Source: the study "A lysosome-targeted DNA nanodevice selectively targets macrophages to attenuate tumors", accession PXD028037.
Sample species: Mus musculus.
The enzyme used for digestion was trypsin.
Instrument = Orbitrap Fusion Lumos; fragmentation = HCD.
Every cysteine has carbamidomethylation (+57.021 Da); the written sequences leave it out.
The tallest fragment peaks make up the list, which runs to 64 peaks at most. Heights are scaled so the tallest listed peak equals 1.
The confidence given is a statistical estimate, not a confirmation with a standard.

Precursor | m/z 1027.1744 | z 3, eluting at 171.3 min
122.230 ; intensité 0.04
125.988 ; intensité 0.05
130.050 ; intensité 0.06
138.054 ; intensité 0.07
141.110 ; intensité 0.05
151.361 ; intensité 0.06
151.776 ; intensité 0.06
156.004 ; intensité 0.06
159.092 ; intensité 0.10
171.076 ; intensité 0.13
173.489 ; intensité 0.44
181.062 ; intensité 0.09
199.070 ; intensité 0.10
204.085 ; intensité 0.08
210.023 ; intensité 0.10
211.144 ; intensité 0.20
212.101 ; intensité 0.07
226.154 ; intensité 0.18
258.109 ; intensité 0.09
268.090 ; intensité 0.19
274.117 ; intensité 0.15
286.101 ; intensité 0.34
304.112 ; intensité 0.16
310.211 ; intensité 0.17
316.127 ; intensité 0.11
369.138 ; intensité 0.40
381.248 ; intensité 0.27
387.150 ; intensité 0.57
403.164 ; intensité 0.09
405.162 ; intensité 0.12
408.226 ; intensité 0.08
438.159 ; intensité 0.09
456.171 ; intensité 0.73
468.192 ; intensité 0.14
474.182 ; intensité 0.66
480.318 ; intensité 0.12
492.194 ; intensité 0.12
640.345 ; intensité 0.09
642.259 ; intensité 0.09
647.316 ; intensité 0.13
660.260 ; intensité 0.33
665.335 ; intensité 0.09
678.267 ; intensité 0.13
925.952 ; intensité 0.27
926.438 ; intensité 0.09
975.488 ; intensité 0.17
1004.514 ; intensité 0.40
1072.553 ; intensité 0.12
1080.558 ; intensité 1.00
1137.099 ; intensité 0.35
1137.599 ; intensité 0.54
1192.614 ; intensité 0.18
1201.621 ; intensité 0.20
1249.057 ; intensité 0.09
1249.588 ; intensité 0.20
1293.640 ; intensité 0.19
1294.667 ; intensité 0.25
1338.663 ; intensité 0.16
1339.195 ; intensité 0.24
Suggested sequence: [+42.0106]-SSSTSWELPLVAVCQVTSTPNKQENFK (99%)
Modifications: acetylation on the N-terminus
Formula: C134H211N35O46S
Monoisotopic mass: 3078.4968 Da
Precursor mass error: +1.5 ppm
Share of listed intensity explained: 67%
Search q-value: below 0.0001
From protein: Deaminated glutathione amidase (Nit1, Q8VDK1)
Protein positions: 35-61
Organism: Mus musculus
Assigned peaks:
ion	m/z
y(3) +NFK	408.226
y(5) +QE	665.335
y(8) +PNK	1004.514
y(10) +ST	1192.614
y(11) +T	1293.640
y(11)²⁺	647.316
y(16)²⁺	925.952
y(17)²⁺ +V	975.488
y(19)²⁺ +PL	1080.558
y(20)²⁺ +L	1137.099
y(21)²⁺ +E	1201.621
y(22)²⁺ +W	1294.667
b(1) +[+42.0106]-S	130.050
b(3) +SS	304.112
b(4) +T	405.162
b(5) +S	492.194
b(6) +W	678.267
b(2)-H2O	199.070
b(3)-H2O	286.101
b(4)-H2O	387.150
b(5)-H2O	474.182
b(6)-H2O	660.260
internal LP	211.144
internal PN	212.101
internal QE	258.109
internal SW	274.117
internal PLV	310.211
internal WE	316.127
internal PLVA	381.248
internal SWE	403.164
internal PLVAV	480.318
internal PLVAVC	640.345
W immonium	159.092
y(20)²⁺ 13C	1137.599